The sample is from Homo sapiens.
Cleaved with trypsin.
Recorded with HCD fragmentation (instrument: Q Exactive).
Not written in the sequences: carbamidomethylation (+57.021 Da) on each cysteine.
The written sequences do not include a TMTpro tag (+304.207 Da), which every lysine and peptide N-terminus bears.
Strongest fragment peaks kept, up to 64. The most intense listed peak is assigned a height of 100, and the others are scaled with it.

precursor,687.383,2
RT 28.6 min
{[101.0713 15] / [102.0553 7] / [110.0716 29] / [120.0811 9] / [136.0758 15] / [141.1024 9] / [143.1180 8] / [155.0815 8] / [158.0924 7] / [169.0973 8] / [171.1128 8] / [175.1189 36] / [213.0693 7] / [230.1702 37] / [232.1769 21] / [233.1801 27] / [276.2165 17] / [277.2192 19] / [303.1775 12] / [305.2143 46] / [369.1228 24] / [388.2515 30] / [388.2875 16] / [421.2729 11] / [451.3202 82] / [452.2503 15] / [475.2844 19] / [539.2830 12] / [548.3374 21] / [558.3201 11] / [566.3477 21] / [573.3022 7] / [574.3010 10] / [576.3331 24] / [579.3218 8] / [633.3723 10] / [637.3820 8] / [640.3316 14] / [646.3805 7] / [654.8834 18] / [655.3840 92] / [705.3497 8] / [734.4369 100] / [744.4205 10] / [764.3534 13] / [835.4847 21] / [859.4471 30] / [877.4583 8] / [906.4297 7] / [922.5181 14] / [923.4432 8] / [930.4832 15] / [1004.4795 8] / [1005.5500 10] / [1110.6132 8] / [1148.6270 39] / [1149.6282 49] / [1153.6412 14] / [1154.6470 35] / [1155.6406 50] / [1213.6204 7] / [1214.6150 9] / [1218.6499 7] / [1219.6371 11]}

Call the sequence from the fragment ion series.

Precursor (2+) at m/z 687.383: neutral mass 1372.751 Da.

From a start of water plus a proton (19.018), the y ions read from the C-terminal end:
y1 451.3202: +432.3024 = K(+304.21)
y2 566.3477: +115.0275 = D
y3 637.3820: +71.0343 = A
y4 734.4369: +97.0549 = P
y5 835.4847: +101.0478 = T
y6 922.5181: +87.0334 = S
Subtracting the last y ion from MH+: 451.24 = M(+15.99) with the terminal +304.21

The b-ion series, read from the N-terminus, with a start of 1.007 (one proton):
b1 452.2503: +451.2430 = M(+15.99) with the terminal +304.21
b2 539.2830: +87.0327 = S
b3 640.3316: +101.0486 = T
b ion 923.4432: +283.1116 = residues not identified by this step
Step from the final b ion to the whole peptide (MH+ - H2O): 432.30 = K(+304.21)

The matching peptide is M[Oxidation]STPADK; 1372.752 Da is its calculated mass.

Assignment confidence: 99%
Annotated peaks: {"734.4369": "y(4)", "655.3840": "parent-CH4SO 2+", "451.3202": "y(1)", "305.2143": "tag ion", "859.4471": "b(6)-CH4SO", "576.3331": "b(3)-CH4SO", "548.3374": "y(2)-H2O", "566.3477": "y(2)", "835.4847": "y(5)", "475.2844": "b(2)-CH4SO", "452.2503": "b(1)", "922.5181": "y(6)", "640.3316": "b(3)", "539.2830": "b(2)", "744.4205": "b(5)-CH4SO", "637.3820": "y(3)", "923.4432": "b(6)"}